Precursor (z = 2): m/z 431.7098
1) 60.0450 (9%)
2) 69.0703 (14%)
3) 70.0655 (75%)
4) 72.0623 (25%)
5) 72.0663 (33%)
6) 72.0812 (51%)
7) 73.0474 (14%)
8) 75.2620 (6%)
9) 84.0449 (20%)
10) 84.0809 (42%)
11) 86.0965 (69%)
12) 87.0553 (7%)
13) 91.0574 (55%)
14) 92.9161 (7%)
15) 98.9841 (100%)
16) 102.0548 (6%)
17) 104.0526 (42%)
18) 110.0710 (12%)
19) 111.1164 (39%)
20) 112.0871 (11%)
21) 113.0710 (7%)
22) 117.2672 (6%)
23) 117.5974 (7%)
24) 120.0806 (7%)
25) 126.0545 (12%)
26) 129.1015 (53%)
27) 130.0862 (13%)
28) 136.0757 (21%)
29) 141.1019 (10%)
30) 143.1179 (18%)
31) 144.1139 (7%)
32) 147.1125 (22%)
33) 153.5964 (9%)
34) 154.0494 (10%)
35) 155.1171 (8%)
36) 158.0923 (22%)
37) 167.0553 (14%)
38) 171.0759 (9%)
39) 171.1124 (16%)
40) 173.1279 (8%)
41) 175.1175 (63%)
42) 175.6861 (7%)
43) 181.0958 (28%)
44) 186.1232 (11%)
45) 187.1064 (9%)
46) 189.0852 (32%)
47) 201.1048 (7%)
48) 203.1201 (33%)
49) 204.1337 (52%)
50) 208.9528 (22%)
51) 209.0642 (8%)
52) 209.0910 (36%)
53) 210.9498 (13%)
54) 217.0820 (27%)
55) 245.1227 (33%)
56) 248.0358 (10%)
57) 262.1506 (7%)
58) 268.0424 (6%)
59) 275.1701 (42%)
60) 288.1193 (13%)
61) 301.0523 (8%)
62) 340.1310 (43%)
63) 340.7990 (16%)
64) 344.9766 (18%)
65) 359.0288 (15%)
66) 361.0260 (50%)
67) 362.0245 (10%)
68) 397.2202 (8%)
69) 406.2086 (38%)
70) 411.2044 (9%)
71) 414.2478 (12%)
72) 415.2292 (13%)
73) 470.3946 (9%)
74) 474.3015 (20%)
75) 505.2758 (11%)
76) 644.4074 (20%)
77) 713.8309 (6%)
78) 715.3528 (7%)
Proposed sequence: EPMVMAGK (99%)
Calculated mass: 861.4088 Da | Bonds covered: 5 of 7 | Protein match: 1-deoxy-D-xylulose 5-phosphate reductoisomerase (dxr, A0A0K2GA35) | Residues: 124-131 | Precursor neutral mass: 861.405 Da
Interpreted peaks:
| m/z | ion |
|---|---|
| 147.1125 | y1 +K |
| 204.1337 | y2 +G |
| 275.1701 | y3 +A |
| 406.2086 | y4 +M |
| 505.2758 | y5 +V |
| 129.1015 | y1-H2O |
| 130.0862 | y1-NH3 |
| 186.1232 | y2-H2O |
| 187.1064 | y2-NH3 |
| 209.0910 | b2-H2O |
| 340.1310 | b3-H2O |
| 102.0548 | a1 |
| 70.0655 | Imm-P |
| 72.0812 | Imm-V |
| 84.0449 | Imm-E-H2O |
| 84.0809 | Imm-K-NH3 |
| 104.0526 | Imm-M |

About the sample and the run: The sample was obtained from Nitrospira moscoviensis. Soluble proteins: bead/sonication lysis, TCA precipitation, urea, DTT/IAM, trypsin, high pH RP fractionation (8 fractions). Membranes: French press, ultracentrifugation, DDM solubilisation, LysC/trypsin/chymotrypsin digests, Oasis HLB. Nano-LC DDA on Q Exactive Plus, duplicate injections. Experimental condition: run type: fraction series; strain: M-1; genome: NZ_CP011801.1; material: cells; medium: NOB mineral salts medium with nitrite; setting: membrane bioreactor, steady state; extract: soluble protein fraction, high pH reversed-phase fractionated; fraction: high pH fraction 2. The proteins were cleaved with trypsin.